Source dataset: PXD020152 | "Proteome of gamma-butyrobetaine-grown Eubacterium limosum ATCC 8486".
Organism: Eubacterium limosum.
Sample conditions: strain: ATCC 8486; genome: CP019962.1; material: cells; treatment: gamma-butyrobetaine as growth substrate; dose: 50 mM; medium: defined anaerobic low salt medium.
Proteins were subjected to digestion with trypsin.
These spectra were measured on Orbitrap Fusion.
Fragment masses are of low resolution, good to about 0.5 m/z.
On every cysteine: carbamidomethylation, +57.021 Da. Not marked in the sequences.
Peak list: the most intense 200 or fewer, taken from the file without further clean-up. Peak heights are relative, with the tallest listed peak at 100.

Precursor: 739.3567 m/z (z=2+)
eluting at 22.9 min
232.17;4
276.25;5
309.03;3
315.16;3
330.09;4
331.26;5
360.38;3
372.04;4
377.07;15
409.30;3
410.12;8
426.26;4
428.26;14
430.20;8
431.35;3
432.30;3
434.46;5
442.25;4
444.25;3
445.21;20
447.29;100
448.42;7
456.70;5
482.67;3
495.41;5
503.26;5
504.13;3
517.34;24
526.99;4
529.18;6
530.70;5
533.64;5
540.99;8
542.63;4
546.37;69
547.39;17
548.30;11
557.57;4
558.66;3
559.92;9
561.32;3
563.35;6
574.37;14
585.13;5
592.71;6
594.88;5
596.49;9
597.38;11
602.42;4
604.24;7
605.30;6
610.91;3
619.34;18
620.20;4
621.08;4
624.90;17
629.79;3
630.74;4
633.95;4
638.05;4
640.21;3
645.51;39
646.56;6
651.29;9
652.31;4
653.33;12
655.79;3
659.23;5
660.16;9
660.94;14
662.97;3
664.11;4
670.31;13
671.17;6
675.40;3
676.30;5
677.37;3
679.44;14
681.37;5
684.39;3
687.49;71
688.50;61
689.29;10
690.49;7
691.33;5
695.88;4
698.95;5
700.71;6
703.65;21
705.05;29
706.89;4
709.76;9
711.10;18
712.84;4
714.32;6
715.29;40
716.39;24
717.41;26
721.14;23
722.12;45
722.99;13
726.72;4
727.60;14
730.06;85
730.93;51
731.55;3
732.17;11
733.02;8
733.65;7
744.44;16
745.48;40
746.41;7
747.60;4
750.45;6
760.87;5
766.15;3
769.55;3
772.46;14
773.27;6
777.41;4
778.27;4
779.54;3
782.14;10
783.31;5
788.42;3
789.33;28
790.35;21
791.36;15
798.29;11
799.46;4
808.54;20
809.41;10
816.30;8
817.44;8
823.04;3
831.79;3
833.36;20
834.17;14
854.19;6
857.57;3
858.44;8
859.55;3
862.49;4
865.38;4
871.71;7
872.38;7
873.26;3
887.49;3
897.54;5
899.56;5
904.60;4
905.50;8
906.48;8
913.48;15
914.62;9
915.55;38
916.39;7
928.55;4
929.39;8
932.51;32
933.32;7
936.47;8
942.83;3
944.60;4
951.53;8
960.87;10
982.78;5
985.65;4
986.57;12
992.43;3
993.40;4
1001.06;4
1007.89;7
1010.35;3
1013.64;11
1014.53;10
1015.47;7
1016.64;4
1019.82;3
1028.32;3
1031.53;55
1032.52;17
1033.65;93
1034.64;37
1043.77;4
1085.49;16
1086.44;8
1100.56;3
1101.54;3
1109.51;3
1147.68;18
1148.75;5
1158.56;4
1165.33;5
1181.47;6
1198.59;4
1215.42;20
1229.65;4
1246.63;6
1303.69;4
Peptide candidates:
  ASGDNPQYVVSQGR - 0.99
Chemical formula: C61H96N20O23
Calculated monoisotopic mass: 1476.6957 Da
Precursor error: +2.1 ppm
Share of listed intensity explained: 34%
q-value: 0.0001
Fragment assignments: 232.17 y2, 331.26 b4, 428.26 b5-NH3, 445.21 b5, 447.29 y4, 448.42 y4 M+1, 517.34 y9 2+, 546.37 y5, 547.39 y5 M+1, 574.37 y10 2+, 645.51 y6, 646.56 y6 M+1, 653.33 b7-NH3, 670.31 b7, 671.17 b7 M+1, 730.06 prec-H2O 2+, 808.54 y7, 809.41 y7 M+1, 833.36 b8, 932.51 b9, 933.32 b9 M+1, 1031.53 b10, 1032.52 b10 M+1, 1033.65 y9, 1034.64 y9 M+1, 1100.56 b11-H2O, 1101.54 b11-NH3, 1147.68 y10, 1148.75 y10 M+1, 1229.65 b12-NH3, 1246.63 b12, 1303.69 b13